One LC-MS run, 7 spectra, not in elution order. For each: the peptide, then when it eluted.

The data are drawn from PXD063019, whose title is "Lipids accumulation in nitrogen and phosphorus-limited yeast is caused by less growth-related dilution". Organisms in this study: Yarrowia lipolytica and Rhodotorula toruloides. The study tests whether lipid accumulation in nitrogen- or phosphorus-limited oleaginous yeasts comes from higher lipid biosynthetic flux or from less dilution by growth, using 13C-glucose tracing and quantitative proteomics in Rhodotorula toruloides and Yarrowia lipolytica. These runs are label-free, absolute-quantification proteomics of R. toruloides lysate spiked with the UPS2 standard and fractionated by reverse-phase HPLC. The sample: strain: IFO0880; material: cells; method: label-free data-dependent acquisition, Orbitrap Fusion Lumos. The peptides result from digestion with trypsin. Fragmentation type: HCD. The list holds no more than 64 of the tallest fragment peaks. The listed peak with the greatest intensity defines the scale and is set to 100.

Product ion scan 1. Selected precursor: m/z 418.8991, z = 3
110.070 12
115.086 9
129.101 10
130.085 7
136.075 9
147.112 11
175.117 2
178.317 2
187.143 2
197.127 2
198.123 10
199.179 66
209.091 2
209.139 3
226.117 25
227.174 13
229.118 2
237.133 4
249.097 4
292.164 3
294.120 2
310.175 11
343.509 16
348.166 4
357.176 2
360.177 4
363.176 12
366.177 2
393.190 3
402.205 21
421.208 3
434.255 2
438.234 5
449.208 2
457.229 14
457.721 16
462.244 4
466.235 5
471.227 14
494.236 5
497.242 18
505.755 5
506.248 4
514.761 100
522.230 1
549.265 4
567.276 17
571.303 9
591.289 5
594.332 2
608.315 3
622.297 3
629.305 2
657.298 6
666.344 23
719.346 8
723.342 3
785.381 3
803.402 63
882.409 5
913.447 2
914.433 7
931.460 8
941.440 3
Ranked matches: {"ILPQHVEQYK": 0.99}
Interpreted peaks:
147.112 y_1
310.175 y_2
438.234 y_3
567.276 y_4
666.344 y_5
803.402 y_6
402.205 y_6++
931.460 y_7
466.235 y_7++
514.761 y_8++
343.509 y_8+++
571.303 y_9++
227.174 b_2
129.101 y_1-H2O
130.085 y_1-NH3
292.164 y_2-H2O
421.208 y_3-NH3
549.265 y_4-H2O
913.447 y_7-H2O
914.433 y_7-NH3
457.229 y_7-H2O++
457.721 y_7-NH3++
505.755 y_8-H2O++
506.248 y_8-NH3++
199.179 a_2
198.123 internal PQ-CO
209.139 internal HV-CO
226.117 internal PQ
229.118 internal VE
237.133 internal HV
348.166 internal HVE-H2O
357.176 internal VEQ
363.176 internal PQH
366.177 internal HVE
462.244 internal PQHV
494.236 internal QHVE
591.289 internal PQHVE
719.346 internal PQHVEQ
110.070 Imm-H
136.075 Imm-Y
RT (min): 30.2

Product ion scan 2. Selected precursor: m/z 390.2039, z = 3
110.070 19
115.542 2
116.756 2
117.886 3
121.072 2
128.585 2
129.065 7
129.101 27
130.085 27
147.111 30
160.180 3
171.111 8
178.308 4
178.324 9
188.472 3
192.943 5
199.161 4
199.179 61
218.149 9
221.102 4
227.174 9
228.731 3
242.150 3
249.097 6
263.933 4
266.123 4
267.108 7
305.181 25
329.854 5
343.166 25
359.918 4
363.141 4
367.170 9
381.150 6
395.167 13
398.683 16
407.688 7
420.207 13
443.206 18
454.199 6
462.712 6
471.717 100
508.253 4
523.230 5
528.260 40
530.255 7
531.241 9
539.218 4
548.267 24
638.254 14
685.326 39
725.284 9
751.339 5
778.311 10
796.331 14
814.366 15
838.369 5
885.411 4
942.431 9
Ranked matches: {"LLGAEHQDSAK": 0.99}
Interpreted peaks:
147.111 y_1
218.149 y_2
305.181 y_3
420.207 y_4
548.267 y_5
685.326 y_6
343.166 y_6++
814.366 y_7
407.688 y_7++
885.411 y_8
443.206 y_8++
942.431 y_9
471.717 y_9++
528.260 y_10++
227.174 b_2
129.101 y_1-H2O
130.085 y_1-NH3
530.255 y_5-H2O
531.241 y_5-NH3
266.123 y_5-NH3++
398.683 y_7-H2O++
462.712 y_9-H2O++
199.179 a_2
129.065 internal GA
171.111 internal LG
242.150 internal LGA
249.097 internal EH-H2O
267.108 internal EH
381.150 internal HQD
395.167 internal EHQ
110.070 Imm-H
RT (min): 17.8

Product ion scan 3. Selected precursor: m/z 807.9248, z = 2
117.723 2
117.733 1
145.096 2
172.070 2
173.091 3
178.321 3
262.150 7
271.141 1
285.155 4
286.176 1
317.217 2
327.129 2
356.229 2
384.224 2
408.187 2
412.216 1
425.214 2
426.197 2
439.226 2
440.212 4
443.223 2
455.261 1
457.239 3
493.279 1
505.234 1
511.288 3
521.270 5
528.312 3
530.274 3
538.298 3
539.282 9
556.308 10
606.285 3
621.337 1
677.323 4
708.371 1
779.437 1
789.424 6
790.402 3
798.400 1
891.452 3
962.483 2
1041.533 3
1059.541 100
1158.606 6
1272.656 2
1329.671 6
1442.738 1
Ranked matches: {"TALGNVPATLATGADSR": 0.99}
Interpreted peaks:
262.150 y_2
505.234 y_5
606.285 y_6
677.323 y_7
790.402 y_8
891.452 y_9
962.483 y_10
1059.541 y_11
530.274 y_11++
1158.606 y_12
1272.656 y_13
1329.671 y_14
173.091 b_2
286.176 b_3
457.239 b_5
556.308 b_6
1041.533 y_11-H2O
521.270 y_11-H2O++
439.226 b_5-H2O
440.212 b_5-NH3
538.298 b_6-H2O
539.282 b_6-NH3
145.096 a_2
528.312 a_6
172.070 internal GN
271.141 internal GNV
285.155 internal LGN
384.224 internal LGNV
RT (min): 55.7

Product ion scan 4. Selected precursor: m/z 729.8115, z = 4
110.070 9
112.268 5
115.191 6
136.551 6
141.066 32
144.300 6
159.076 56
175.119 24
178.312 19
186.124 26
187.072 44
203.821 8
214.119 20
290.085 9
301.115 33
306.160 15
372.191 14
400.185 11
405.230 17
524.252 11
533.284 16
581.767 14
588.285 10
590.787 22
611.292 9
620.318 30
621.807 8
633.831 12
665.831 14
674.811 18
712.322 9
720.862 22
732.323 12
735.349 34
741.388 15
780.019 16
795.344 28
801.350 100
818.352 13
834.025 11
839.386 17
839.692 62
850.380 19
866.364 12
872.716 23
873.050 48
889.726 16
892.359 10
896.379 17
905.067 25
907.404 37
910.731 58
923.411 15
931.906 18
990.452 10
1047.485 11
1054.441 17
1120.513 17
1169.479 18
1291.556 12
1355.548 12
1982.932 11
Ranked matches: {"GENVDPANRGDVHEAWDM(+15.99)GDDSQVMR": 0.99}
Interpreted peaks:
175.119 y_1
306.160 y_2
405.230 y_3
533.284 y_4
620.318 y_5
735.349 y_6
850.380 y_7
907.404 y_8
1054.441 y_9
1169.479 y_10
1355.548 y_11
896.379 y_15++
801.350 y_21+++
839.692 y_22+++
872.716 y_23+++
910.731 y_24+++
187.072 b_2
301.115 b_3
400.185 b_4
931.906 b_17++
923.411 b_17-NH3++
159.076 a_2
372.191 a_4
186.124 internal NV-CO
214.119 internal NV
611.292 internal PANRGD
110.070 Imm-H
873.050 y_23+++ isotope
RT (min): 43.6

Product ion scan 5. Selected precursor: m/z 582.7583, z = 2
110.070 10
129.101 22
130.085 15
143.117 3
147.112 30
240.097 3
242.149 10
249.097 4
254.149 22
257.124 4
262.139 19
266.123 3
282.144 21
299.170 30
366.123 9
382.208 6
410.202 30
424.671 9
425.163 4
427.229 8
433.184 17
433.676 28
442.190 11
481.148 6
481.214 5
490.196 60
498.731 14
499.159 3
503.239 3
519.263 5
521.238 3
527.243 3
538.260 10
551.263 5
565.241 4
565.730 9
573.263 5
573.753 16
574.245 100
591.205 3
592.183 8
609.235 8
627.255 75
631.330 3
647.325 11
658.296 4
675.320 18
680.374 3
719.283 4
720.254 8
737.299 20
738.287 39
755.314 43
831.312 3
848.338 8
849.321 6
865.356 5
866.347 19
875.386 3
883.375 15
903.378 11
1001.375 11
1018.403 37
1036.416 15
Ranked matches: {"(-17.03)-QGLQQHC(+125.05)DK": 0.99}
Interpreted peaks:
147.112 y_1
262.139 y_2
490.196 y_3
627.255 y_4
755.314 y_5
883.375 y_6
442.190 y_6++
498.731 y_7++
527.243 y_8++
282.144 b_3
410.202 b_4
538.260 b_5
675.320 b_6
903.378 b_7
1018.403 b_8
129.101 y_1-H2O
130.085 y_1-NH3
737.299 y_5-H2O
738.287 y_5-NH3
865.356 y_6-H2O
866.347 y_6-NH3
433.184 y_6-H2O++
433.676 y_6-NH3++
521.238 b_5-NH3
658.296 b_6-NH3
1001.375 b_8-NH3
254.149 a_3
382.208 a_4
647.325 a_6
875.386 a_7
573.753 prec-H2O++
574.245 prec-NH3++
242.149 internal LQ
257.124 internal QQ
266.123 internal QH
299.170 internal GLQ
366.123 internal HC(+125.05)
427.229 internal GLQQ
481.148 internal HC(+125.05)D
110.070 Imm-H
RT (min): 28.0

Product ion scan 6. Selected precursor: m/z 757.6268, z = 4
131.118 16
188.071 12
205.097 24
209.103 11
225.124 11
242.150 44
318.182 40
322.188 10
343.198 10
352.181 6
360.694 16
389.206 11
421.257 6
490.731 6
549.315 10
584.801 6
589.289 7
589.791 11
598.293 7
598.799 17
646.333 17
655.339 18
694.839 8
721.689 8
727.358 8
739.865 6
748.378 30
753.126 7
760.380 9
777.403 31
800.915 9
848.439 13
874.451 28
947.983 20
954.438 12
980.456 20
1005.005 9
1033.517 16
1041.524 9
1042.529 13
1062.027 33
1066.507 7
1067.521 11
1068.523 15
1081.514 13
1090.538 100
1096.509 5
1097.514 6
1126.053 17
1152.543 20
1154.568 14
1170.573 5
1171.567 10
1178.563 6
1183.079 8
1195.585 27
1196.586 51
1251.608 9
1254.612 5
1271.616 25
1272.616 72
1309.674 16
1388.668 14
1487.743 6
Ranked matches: {"AHIVQNGGAGGGNFFLVHVATPLEHC(+125.05)EK": 0.99}
Interpreted peaks:
980.456 y_7
490.731 y_7++
1152.543 y_9
1251.608 y_10
1388.668 y_11
694.839 y_11++
1487.743 y_12
800.915 y_13++
874.451 y_14++
947.983 y_15++
1005.005 y_16++
1033.517 y_17++
1062.027 y_18++
1090.538 y_19++
727.358 y_19+++
1126.053 y_20++
1154.568 y_21++
1183.079 y_22++
209.103 b_2
322.188 b_3
421.257 b_4
549.315 b_5
360.694 b_7++
777.403 b_8
389.206 b_8++
848.439 b_9
646.333 b_6-NH3
352.181 b_7-NH3++
760.380 b_8-NH3
753.126 prec-H2O++++
RT (min): 70.4

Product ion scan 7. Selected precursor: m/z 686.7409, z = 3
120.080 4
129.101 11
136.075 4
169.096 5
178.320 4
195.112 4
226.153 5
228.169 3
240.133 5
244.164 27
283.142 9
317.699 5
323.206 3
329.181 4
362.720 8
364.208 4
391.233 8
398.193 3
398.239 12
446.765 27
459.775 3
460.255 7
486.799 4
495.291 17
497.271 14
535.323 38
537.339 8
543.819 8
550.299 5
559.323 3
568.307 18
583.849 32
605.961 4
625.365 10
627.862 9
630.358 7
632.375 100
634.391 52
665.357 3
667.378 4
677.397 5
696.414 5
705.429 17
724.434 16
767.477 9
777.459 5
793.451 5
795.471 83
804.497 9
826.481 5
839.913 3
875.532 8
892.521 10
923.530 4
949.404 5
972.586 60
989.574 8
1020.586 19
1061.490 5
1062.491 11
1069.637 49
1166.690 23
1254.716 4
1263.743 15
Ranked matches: {"KVPAASAVAPPPPAVAPPPVPK": 0.99}
Interpreted peaks:
244.164 y_2
537.339 y_5
634.391 y_6
317.699 y_6++
705.429 y_7
804.497 y_8
875.532 y_9
972.586 y_10
486.799 y_10++
1069.637 y_11
535.323 y_11++
1166.690 y_12
583.849 y_12++
1263.743 y_13
632.375 y_13++
228.169 b_2
625.365 b_7
724.434 b_8
362.720 b_8++
795.471 b_9
398.239 b_9++
892.521 b_10
446.765 b_10++
989.574 b_11
495.291 b_11++
543.819 b_12++
1254.716 b_14
627.862 b_14++
677.397 b_15++
129.101 y_1-H2O
226.153 y_2-H2O
777.459 b_9-H2O
767.477 a_9
169.096 internal PA
195.112 internal PP
240.133 internal PAA
329.181 internal ASAV
391.233 internal PPPV
460.255 internal PPPPA
497.271 internal PAASAV
559.323 internal PPPPAV
RT (min): 55.7